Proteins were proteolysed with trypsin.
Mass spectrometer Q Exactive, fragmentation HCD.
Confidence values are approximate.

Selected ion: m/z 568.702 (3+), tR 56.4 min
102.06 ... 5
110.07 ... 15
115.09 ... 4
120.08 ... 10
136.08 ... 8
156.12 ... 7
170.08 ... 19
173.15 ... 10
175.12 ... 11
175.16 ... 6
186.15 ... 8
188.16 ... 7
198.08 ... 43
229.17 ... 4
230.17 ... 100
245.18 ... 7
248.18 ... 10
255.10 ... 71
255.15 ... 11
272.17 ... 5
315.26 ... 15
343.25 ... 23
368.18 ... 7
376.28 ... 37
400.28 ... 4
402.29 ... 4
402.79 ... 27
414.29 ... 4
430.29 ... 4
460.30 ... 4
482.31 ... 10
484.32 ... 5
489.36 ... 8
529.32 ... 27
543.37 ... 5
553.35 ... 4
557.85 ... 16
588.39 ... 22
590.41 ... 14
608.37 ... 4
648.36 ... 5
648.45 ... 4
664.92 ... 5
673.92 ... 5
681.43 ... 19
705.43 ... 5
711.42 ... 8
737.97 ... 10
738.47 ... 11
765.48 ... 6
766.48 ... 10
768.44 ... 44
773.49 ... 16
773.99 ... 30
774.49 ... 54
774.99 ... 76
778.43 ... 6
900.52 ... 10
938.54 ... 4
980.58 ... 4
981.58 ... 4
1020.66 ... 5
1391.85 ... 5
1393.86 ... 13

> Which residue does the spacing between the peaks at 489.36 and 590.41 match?
The step is 101.05; threonine (T) has residue mass 101.05 and matches it.

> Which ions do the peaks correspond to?
- 376.28: y(1)
- 489.36: y(2)
- 245.18: y(2)++
- 590.41: y(3)
- 705.43: y(4)
- 588.39: y(6)++
- 681.43: y(8)++
- 343.25: b(1)
- 414.29: b(2)
- 529.32: b(3)
- 557.85: b(6)++
- 608.37: b(7)++
- 664.92: b(8)++
- 315.26: a(1)
- 230.17: cleaved tag

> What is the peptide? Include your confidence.
(tmt)-LADIK(tmt)DTIK(tmt)
Confidence: 99%

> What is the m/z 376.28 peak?
The ion observed at m/z 376.28 is y(1). It represents the last residue (K), charge 1+.

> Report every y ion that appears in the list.
y1, y2, y3, y4, y6 and y8.

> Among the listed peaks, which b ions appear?
b1, b2, b3, b6, b7 and b8.

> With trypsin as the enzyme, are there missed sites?
Number missed: 1, directly after K5.